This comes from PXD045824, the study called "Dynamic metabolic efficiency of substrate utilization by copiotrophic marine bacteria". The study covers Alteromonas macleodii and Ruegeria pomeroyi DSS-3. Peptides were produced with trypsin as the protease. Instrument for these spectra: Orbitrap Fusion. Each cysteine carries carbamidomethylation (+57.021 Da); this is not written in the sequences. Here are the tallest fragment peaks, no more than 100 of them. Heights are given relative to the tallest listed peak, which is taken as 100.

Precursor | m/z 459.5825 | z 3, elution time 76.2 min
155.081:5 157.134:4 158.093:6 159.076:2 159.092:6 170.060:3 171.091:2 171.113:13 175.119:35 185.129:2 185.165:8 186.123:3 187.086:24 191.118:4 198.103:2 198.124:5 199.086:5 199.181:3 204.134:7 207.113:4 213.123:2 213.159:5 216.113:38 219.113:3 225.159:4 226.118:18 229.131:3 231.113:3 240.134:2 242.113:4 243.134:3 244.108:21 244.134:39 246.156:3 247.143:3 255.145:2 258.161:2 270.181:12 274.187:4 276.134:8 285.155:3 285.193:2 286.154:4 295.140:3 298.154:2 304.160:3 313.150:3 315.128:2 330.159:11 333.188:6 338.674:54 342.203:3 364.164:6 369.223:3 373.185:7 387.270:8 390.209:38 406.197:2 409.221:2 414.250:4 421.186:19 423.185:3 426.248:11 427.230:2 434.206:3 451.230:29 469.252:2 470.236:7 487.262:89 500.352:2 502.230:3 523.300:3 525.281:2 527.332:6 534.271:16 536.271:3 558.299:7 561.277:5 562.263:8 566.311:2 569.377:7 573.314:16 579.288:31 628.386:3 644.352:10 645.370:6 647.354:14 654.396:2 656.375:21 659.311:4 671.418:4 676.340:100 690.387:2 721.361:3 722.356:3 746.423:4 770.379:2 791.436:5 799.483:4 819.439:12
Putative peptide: KWVLEYAPGSAR (high, 99%)
Explained intensity: 34% | Bonds covered: 10 of 11 | Source protein: NADH-ubiquinone oxidoreductase family protein (SPO0482, Q5LW61) | Taxon: Ruegeria pomeroyi | Observed mass: 1375.726 Da
Interpreted peaks: 175.119 (y(1)) | 246.156 (y(2)) | 333.188 (y(3)) | 390.209 (y(4)) | 487.262 (y(5)) | 244.134 (y(5)^2+) | 558.299 (y(6)) | 721.361 (y(7)) | 158.093 (b(2)^2+) | 414.250 (b(3)) | 527.332 (b(4)) | 656.375 (b(5)) | 819.439 (b(6)) | 229.131 (y(2)-17) | 373.185 (y(4)-17) | 469.252 (y(5)-18) | 470.236 (y(5)-17) | 298.154 (b(2)-17) | 226.118 (internal-APG) | 242.113 (internal-PGS) | 313.150 (internal-APGS) | 342.203 (internal-VLE) | 406.197 (internal-LEY) | 159.092 (immonium W)